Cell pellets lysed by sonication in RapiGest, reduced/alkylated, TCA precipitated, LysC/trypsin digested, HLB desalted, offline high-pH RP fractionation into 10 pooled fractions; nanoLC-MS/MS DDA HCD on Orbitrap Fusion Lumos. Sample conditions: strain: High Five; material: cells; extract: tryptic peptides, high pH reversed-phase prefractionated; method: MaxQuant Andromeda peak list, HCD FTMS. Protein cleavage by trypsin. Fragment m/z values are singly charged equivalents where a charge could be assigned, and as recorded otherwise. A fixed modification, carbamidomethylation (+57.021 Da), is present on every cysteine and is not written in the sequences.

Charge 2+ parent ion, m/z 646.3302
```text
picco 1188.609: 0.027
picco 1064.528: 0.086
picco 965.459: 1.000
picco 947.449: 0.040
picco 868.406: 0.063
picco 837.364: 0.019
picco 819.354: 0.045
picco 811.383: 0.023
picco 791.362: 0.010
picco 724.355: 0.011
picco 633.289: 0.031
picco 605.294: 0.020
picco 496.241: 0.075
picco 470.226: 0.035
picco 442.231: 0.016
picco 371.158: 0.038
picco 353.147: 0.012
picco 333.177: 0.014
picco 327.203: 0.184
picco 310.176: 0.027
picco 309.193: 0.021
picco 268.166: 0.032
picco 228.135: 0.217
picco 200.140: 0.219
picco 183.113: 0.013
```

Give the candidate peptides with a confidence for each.
- NLVPGSEVYGEK - secure, 99%

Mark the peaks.
a2 200.140 | b2 228.135 | b3-H2O 309.193 | b3-NH3 310.176 | b3 327.203 | y3 333.177 | internal PGSE 371.158 | internal PGSEV 470.226 | y4 496.241 | internal PGSEVY 633.289 | y6 724.355 | y7 811.383 | y8 868.406 | y9-H2O 947.449 | y9 965.459 | y10 1064.528

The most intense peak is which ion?
m/z 965.459 is labelled y9, which refers to the last 9 residues (PGSEVYGEK), charge 1+.

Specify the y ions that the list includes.
y3, y4, y6, y7, y8, y9 and y10.

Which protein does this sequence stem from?
rRNA 2'-O-methyltransferase fibrillarin (LOC118276839, A0A2H1V073, Spodoptera frugiperda), residues 110 to 121 (other genes whose proteins hold it: 1).